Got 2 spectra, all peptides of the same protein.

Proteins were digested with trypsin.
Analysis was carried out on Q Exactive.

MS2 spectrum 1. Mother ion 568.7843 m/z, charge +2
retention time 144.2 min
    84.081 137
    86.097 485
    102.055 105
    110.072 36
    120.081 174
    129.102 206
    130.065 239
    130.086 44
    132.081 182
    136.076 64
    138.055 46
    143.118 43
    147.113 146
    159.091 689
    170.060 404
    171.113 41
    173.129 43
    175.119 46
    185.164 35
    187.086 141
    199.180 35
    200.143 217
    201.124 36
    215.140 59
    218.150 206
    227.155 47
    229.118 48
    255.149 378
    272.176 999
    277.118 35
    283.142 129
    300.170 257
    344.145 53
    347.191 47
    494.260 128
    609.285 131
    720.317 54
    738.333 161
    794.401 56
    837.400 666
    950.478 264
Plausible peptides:
* WLVEDFEAK	0.99
Annotated peaks: 84.08 imm. K-NH3, 86.10 imm. L/I, 102.06 imm. E, 120.08 imm. F, 129.10 y1-H2O, 130.09 y1-NH3, 147.11 y1, 159.09 imm. W, 201.12 y2-NH3, 218.15 y2, 229.12 int(VE), 272.18 a2, 277.12 int(FE), 300.17 b2, 344.15 int(VED), 347.19 y3, 494.26 y4, 609.29 y5, 720.32 y6-H2O, 738.33 y6, 837.40 y7, 950.48 y8

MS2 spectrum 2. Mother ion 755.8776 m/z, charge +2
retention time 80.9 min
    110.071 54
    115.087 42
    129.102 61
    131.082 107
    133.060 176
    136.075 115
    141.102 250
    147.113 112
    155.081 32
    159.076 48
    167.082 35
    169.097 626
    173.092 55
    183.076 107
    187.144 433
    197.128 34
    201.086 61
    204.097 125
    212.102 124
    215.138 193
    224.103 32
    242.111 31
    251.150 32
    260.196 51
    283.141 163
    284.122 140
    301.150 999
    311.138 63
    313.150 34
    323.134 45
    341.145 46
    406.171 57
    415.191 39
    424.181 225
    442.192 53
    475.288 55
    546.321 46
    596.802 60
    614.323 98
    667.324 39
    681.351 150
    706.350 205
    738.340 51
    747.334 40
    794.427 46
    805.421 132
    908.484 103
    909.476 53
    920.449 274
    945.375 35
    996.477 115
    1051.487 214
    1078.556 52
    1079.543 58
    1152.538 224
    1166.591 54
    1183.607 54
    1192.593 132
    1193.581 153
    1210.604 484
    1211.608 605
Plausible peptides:
* TLTEVHLNSTNPAN	0.99
Annotated peaks: 110.07 imm. H, 133.06 y1, 141.10 int(PA-CO), 169.10 int(PA), 187.14 a2, 197.13 b2-H2O, 204.10 y2, 212.10 int(NP), 215.14 b2, 251.15 int(HL), 283.14 y3-H2O, 284.12 y3-NH3, 301.15 y3, 313.15 int(TNP), 415.19 y4, 596.80 b11-H2O^2, 681.35 b6, 794.43 b7, 908.48 b8, 1078.56 b10-H2O, 1079.54 b10-NH3, 1192.59 b11-H2O, 1193.58 b11-NH3, 1210.60 b11, 1211.61 b11+i

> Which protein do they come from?
Chaperone protein dnaK (dnaK, A0T0X1, Thalassiosira pseudonana).

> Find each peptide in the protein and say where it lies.
WLVEDFEAK (234-242), TLTEVHLNSTNPAN (589-602).

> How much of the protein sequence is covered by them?
Sequence coverage: 23/602 residues, 4%.